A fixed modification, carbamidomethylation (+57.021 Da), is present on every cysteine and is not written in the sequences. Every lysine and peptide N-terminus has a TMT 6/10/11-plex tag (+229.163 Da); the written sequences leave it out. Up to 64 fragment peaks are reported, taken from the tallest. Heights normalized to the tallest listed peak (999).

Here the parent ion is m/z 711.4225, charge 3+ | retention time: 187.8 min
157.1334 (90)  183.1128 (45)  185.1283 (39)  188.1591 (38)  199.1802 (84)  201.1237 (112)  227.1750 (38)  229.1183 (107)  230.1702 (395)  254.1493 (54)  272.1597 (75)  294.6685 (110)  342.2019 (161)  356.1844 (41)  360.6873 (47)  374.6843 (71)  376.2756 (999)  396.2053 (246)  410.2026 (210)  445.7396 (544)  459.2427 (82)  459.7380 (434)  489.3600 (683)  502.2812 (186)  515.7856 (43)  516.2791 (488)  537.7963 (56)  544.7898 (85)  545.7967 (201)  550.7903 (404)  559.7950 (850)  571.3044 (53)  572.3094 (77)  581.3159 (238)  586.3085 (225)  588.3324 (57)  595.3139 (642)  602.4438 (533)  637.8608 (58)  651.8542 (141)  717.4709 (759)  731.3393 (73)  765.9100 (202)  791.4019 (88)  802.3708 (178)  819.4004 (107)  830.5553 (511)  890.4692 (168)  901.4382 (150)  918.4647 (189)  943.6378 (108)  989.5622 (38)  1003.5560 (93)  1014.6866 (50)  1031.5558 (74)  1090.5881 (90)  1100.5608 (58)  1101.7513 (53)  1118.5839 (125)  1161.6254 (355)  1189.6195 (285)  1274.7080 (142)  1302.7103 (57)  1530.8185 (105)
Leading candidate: SRDCAVLSAILDLIK (very high)
Chemical formula: C88[13C]8H168N22[15N]2O27S
Precursor mass error: +0.8 ppm
Cleavages seen: 12 of 14
Protein match: ATP-dependent DNA/RNA helicase DHX36 (Dhx36, Q8VHK9)
Order not shown by the fragments: S1-D3
Peak annotations: 376.2756 y1, 489.3600 y2, 602.4438 y3, 717.4709 y4, 830.5553 y5, 943.6378 y6, 1014.6866 y7, 588.3324 b3, 294.6685 b3²⁺, 374.6843 b4²⁺, 819.4004 b5, 410.2026 b5²⁺, 918.4647 b6, 459.7380 b6²⁺, 1031.5558 b7, 516.2791 b7²⁺, 1118.5839 b8, 559.7950 b8²⁺, 1189.6195 b9, 595.3139 b9²⁺, 1302.7103 b10, 651.8542 b10²⁺, 1530.8185 b12, 765.9100 b12²⁺, 571.3044 b3-NH3, 731.3393 b4-NH3, 802.3708 b5-NH3, 901.4382 b6-NH3, 550.7903 b8-H2O²⁺, 586.3085 b9-H2O²⁺, 791.4019 a5, 890.4692 a6, 1003.5560 a7, 1090.5881 a8, 1161.6254 a9, 1274.7080 a10, 157.1334 internal AI-CO, 183.1128 internal LS-H2O, 185.1283 internal AI, 199.1802 internal IL-CO, 201.1237 internal LS, 227.1750 internal IL, 229.1183 internal LD, 254.1493 internal LSA-H2O, 272.1597 internal LSA, 342.2019 internal ILD, 230.1702 whole tag

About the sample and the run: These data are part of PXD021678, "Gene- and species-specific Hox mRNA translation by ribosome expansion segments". Organism(s): Mus musculus. The study asks how a stem-loop in the 5' UTR of mouse Hoxa9 mRNA recruits ribosomes through rRNA expansion segment ES9S. RNA-protein complexes were pulled down with 4xS1m-aptamer fusion RNAs (Hoxa9 elements P3 and P4 in C3H/10T1/2 cell lysate; Hoxa9 IRES180 and an unrelated viral IRES in E11.5 embryo lysate) against an aptamer-only control, and quantified by TMT 6plex. 4xS1m aptamer RNA affinity pulldown from cryomilled lysates, RNase A elution, reduction/alkylation, trypsin digestion, C18 desalting, TMT 6plex labelling; nano-UPLC C18 180 min gradient, Orbitrap Elite data-dependent top-15 HCD. Conditions of this sample: strain: FVB; material: embryo lysate; time: embryonic day 11.5; extract: 4xS1m aptamer RNA pulldown, RNase A eluate. The sample was digested using trypsin. Fragmentation: HCD; instrument: LTQ Orbitrap Elite.